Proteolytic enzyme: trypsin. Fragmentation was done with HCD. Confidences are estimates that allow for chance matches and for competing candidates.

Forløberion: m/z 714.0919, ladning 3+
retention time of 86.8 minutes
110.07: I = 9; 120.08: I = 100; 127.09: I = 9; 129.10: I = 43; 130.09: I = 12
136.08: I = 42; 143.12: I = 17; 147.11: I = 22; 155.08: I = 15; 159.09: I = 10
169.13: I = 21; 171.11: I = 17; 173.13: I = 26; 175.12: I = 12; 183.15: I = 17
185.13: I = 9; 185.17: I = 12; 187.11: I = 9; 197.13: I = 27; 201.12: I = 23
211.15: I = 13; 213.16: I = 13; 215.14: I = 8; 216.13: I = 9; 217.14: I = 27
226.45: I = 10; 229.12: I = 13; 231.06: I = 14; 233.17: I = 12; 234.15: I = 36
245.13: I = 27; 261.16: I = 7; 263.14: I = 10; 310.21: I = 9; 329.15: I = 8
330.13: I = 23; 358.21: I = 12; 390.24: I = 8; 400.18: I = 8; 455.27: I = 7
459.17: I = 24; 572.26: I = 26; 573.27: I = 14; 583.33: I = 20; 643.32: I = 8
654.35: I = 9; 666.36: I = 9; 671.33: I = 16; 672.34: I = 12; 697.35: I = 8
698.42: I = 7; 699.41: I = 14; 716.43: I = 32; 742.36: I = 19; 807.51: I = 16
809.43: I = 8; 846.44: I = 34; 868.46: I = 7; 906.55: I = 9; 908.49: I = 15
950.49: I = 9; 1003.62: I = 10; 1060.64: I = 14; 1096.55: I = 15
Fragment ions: immonium F (120.08) | y1-H2O (129.10) | y1-NH3 (130.09) | y1 (147.11) | a2 (173.13) | b2 (201.12) | y2-H2O (216.13) | y2 (234.15) | internal PVL (310.21) | b7-H2O (654.35) | b7 (672.34) | y7 (807.51) | y8 (906.55) | y9 (1003.62) | y10 (1060.64)
Interpretation: SLGVDTVPVLVGPVSFLLLSK
Est. probability: 90%
Mods: none | Calculated monoisotopic mass: 2139.2555 Da | Error: -0.8 ppm | Share of listed intensity explained: 33% | Bond coverage: 8 of 20 | Order not fixed by the main ion series: S1-L2, G3-V7, P8-V11, S15-L19